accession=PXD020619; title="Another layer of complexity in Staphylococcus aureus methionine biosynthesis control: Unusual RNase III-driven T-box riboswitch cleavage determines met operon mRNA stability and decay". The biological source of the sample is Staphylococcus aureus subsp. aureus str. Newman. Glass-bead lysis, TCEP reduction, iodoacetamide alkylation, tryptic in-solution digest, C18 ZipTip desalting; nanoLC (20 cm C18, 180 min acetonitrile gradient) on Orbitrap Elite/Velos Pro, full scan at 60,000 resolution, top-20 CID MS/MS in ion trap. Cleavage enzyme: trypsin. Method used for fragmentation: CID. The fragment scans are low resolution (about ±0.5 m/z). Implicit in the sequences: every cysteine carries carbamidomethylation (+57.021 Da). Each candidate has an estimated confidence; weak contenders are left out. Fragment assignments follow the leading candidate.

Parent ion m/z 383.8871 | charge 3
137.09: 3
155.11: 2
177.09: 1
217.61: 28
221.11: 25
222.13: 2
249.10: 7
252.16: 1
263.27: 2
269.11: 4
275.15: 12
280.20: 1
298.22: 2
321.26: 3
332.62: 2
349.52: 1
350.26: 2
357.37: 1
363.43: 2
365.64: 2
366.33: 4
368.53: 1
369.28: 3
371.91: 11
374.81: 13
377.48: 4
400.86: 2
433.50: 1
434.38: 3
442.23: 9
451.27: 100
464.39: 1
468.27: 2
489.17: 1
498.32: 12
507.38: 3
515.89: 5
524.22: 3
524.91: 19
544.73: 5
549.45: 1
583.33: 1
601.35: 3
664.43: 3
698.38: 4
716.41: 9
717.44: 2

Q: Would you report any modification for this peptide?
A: Yes. Modification(s): a heavy SILAC label on K4, a heavy SILAC label on R8 and a heavy SILAC label on K9.

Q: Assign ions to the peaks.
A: 321.26 [y2], 434.38 [y3], 217.61 [y3++], 275.15 [y4++], 664.43 [y5], 400.86 [y6++], 451.27 [y7++], 524.91 [y8++], 249.10 [b2], 350.26 [b3], 601.35 [b5], 716.41 [b6], 498.32 [b8++], 137.09 [y1-H2O], 442.23 [y7-H2O++], 515.89 [y8-H2O++], 468.27 [b4-H2O], 698.38 [b6-H2O], 221.11 [a2], 717.44 [b6 13C]

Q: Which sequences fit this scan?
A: {"TFTK[Label:13C(6)15N(2)]DDIR[Label:13C(6)15N(4)]K[Label:13C(6)15N(2)]": "firm, 99%"}